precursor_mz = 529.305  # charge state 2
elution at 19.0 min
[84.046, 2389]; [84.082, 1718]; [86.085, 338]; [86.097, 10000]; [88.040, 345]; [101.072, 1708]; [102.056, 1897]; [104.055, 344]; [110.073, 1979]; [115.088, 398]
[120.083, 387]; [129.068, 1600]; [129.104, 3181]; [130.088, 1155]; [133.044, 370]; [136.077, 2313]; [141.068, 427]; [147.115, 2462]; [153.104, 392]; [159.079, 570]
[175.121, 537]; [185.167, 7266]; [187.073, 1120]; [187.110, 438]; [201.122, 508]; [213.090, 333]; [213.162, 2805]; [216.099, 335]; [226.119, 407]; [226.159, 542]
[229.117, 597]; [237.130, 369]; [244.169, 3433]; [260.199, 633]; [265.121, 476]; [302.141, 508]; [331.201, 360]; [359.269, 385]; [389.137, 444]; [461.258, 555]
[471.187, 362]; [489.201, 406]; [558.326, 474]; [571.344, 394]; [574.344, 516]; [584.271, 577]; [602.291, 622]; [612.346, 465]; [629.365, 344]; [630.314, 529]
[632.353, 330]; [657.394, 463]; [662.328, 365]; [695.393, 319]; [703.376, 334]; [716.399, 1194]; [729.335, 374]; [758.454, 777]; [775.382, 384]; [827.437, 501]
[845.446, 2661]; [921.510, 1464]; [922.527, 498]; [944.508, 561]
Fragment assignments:
mz,ion
84.05,immonium E-H2O
84.08,immonium K-NH3
86.10,immonium L/I
102.06,immonium E
129.10,y1-H2O
130.09,y1-NH3
141.07,int SA-H2O
147.12,y1
159.08,int SA
185.17,a2
213.16,b2
226.16,y2-H2O
244.17,y2
558.33,y5
612.35,y6-NH3
629.37,y6
716.40,y7
827.44,y8-H2O
845.45,y8
944.51,y9
Best candidate: IVESASNIPK - 99%
Modifications: none
Share of listed intensity explained: 62%
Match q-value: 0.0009
Source protein: Myoferlin (MYOF, Q9NZM1)
Protein positions: 5-14
Precursor neutral mass: 1056.595 Da
Residues whose order the peaks leave open: S6-I8

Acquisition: Material from Homo sapiens was analysed. Experimental condition: strain: HK-2; material: cells; treatment: sodium oxalate. enzyme=trypsin. Acquired on Q Exactive with HCD.